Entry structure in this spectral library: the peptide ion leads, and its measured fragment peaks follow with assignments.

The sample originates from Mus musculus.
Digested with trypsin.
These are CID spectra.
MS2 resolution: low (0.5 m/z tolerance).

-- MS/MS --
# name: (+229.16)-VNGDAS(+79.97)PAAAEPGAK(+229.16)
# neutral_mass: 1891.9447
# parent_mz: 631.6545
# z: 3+
peak	Product m/z	abundance	ion
1	201.14	31
2	230.21	14
3	235.19	40
4	272.14	15
5	300.65	21
6	301.35	672	a1 or y4++
7	343.29	58
8	344.36	10
9	356.77	23
10	365.71	66	y5++
11	376.29	121	y1
12	401.35	44	y6++
13	427.12	14
14	436.78	22	y7++
15	440.21	40
16	447.29	76	y2
17	448.25	10	y2 iso1
18	497.06	11
19	497.75	22	b9-H3PO4++
20	504.26	107	y3
21	505.16	23	y3 iso1
22	511.31	118	b8++
23	514.58	16
24	520.88	22	y9++
25	533.30	29	b10-H3PO4++
26	537.82	15
27	546.82	494	b9++
28	549.11	15
29	557.62	61
30	558.27	72
31	573.41	13
32	581.59	30
33	582.31	547	b10++
34	583.69	23
35	588.85	12
36	593.07	32
37	597.78	264	b11-H3PO4++
38	598.92	360	p-H3PO4+++
39	600.07	42
40	601.27	999	y4
41	602.28	100	y4 iso1
42	605.01	16
43	607.07	15
44	613.91	30
45	615.04	17
46	619.67	13
47	622.52	282
48	623.46	10
49	625.66	95	p-H2O+++
50	637.53	20
51	638.28	19
52	646.75	508	b11++
53	686.23	19
54	695.15	16
55	723.70	50	b13++
56	727.37	15
57	730.33	91	y5
58	755.23	25	b6-H3PO4
59	759.32	86	b14++
60	801.25	43	y6
61	802.02	17
62	842.14	10
63	853.17	31	b6
64	919.20	46
65	920.20	19
66	1021.28	45	b8
67	1027.38	53
68	1028.34	38
69	1092.36	120	b9
70	1093.46	34	b9 iso1
71	1163.51	75	b10
72	1194.45	11
73	1292.77	287	b11
Posterior probability: 99%